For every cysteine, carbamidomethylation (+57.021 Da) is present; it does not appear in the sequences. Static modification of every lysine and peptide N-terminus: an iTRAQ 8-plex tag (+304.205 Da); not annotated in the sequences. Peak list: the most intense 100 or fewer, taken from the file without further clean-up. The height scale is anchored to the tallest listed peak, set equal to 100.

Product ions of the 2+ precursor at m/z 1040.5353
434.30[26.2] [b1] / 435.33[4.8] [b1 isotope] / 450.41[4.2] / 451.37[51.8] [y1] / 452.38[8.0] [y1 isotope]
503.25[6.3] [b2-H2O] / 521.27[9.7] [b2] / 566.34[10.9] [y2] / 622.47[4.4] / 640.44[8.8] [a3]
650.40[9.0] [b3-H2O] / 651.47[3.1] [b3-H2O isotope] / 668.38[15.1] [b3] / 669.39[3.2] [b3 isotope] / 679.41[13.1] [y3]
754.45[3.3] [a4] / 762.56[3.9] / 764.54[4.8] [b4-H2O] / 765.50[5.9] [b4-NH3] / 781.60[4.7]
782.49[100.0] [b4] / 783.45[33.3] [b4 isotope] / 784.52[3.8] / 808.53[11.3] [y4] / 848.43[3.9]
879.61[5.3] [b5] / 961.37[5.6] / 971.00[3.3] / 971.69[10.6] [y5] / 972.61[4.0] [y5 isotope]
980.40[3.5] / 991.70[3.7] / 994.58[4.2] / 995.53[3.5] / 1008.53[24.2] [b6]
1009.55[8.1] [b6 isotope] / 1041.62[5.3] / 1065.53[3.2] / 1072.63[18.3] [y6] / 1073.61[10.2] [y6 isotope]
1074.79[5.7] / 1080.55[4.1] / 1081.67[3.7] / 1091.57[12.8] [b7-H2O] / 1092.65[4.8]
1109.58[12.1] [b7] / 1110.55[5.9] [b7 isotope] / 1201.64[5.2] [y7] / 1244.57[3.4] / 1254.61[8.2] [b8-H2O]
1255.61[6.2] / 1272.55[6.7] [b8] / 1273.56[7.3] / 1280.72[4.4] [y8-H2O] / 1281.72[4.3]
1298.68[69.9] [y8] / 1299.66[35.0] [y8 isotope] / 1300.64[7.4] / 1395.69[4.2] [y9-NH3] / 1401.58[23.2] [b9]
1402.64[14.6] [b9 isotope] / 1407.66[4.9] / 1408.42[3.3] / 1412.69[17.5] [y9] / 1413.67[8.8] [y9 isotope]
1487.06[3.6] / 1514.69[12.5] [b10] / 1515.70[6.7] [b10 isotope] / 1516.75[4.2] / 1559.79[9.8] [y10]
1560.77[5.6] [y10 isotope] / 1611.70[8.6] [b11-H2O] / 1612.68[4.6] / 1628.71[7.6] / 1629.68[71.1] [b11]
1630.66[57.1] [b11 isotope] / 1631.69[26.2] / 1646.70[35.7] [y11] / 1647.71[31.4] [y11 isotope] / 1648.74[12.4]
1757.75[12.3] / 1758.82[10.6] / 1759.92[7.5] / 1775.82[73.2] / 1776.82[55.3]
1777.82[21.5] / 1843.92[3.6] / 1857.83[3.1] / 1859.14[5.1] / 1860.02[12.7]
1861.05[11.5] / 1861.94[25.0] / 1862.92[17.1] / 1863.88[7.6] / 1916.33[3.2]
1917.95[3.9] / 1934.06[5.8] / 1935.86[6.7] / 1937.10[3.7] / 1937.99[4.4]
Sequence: ESFNPETYELDK
Confidence in the match: secure, 99%
Other candidates: n/a
PTMs: only the fixed ones; Error: -2.9 ppm; Intensity explained: 65%; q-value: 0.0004; Source protein: Selenide, water dikinase 1 (Sephs1, A6JLZ9); Location: 5-16; Neutral mass: 2079.056 Da

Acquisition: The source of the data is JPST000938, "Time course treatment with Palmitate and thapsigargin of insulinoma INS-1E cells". The sample analysed here came from Rattus rattus. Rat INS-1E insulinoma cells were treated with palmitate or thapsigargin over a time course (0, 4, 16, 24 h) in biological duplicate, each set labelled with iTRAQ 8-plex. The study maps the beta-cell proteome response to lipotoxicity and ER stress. Sample details: material: INS-1E insulinoma cells; strain: INS-1E. Proteins were cut into peptides with trypsin. Fragmentation was carried out by CID, with LTQ Orbitrap Velos as the instrument. The fragment scans are low resolution (about ±0.5 m/z).